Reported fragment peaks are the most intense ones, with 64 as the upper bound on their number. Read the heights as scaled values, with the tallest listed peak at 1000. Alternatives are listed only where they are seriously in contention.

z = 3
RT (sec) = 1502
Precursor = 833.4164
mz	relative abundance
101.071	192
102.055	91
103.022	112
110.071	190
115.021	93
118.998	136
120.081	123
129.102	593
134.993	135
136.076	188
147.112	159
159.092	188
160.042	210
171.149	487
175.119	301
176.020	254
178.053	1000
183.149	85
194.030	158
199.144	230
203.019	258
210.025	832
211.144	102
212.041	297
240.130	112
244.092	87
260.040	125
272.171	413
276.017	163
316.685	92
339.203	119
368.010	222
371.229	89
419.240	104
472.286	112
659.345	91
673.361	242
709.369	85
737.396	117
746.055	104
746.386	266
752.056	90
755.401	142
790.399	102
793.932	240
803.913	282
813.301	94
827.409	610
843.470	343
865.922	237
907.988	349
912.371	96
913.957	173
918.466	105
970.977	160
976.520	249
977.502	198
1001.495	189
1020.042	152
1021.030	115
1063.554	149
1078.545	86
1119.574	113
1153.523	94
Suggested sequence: EDQSSHEVLQPLLSSSEGRPFR
Est. probability: 0.99
Modifications: none
Precursor error: +3.1 ppm
Explained intensity: 32%
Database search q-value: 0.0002
Organism: Mus musculus
Observed mass: 2497.227 Da
Marked peaks: 175.119 y(1) | 419.240 y(3) | 316.685 y(5)^2 | 673.361 y(12)^2 | 737.396 y(13)^2 | 793.932 y(14)^2 | 843.470 y(15)^2 | 907.988 y(16)^2 | 976.520 y(17)^2 | 1020.042 y(18)^2 | 1063.554 y(19)^2 | 709.369 y(19)^3 | 752.056 y(20)^3 | 790.399 y(21)^3 | 813.301 b(7) | 912.371 b(8) | 1153.523 b(10) | 102.055 a(1) | 827.409 precursor-H2O^3 | 339.203 LQP internal | 101.071 imm. Q | 110.071 imm. H | 120.081 imm. F

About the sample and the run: Taxonomy: Mus musculus. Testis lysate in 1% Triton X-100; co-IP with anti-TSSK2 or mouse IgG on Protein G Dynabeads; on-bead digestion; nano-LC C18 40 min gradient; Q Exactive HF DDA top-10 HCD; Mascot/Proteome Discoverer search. Digestion enzyme: trypsin. Data were collected with HCD fragmentation on Q Exactive HF.